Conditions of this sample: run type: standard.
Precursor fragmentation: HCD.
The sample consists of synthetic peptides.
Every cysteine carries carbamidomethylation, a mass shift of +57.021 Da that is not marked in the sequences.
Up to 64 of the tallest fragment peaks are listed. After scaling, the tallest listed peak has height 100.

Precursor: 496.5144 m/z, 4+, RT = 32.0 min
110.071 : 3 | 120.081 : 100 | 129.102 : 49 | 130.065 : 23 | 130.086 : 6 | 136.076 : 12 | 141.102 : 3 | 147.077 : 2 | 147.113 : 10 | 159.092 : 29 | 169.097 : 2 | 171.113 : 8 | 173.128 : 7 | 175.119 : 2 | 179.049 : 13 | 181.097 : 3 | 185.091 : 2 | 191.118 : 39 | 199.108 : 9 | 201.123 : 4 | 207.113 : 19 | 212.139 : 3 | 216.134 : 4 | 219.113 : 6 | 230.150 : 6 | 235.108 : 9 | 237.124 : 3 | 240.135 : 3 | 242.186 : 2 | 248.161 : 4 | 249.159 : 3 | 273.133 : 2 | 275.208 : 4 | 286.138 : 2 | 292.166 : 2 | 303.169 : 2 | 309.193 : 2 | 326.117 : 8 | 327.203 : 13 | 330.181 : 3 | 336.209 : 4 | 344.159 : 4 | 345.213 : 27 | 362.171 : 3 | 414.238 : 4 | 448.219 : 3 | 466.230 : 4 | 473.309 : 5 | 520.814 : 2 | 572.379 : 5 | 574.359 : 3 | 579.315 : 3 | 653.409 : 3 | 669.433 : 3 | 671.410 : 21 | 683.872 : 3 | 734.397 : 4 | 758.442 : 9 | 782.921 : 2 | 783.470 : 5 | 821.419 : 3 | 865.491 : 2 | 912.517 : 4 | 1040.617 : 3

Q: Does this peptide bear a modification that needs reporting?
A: No modifications to list.

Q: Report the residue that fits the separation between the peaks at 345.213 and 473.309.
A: Subtraction gives 128.096, which matches the residue mass of lysine (K) (128.095).

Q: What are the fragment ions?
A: 120.081 (imm F); 129.102 (y1-H2O); 130.086 (y1-NH3); 136.076 (imm Y); 147.113 (y1); 159.092 (imm W); 171.113 (internal PT-CO); 181.097 (internal PT-H2O); 185.091 (internal SP); 191.118 (a2); 199.108 (internal PT); 207.113 (internal FS-CO); 216.134 (internal SK); 219.113 (b2); 230.150 (y2-H2O); 235.108 (internal FS); 248.161 (y2); 286.138 (internal SPT); 292.166 (internal KY); 303.169 (internal SSK); 327.203 (y3-H2O); 336.209 (y6++); 345.213 (y3); 414.238 (internal SPTK); 466.230 (internal SSKY); 473.309 (y4); 574.359 (y5); 671.410 (y6); 758.442 (y7)

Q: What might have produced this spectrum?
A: AFSSKYLQNWSPTKPTK
Estimated probability: 0.99

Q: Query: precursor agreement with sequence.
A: The error is +1.2 ppm relative to the theoretical m/z of 496.5138.

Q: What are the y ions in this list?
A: y1, y2, y3, y4, y5, y6 and y7.

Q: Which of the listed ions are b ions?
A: b2.

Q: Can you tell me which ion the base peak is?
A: The signal at m/z 120.081 is annotated imm F: the immonium ion of phenylalanine.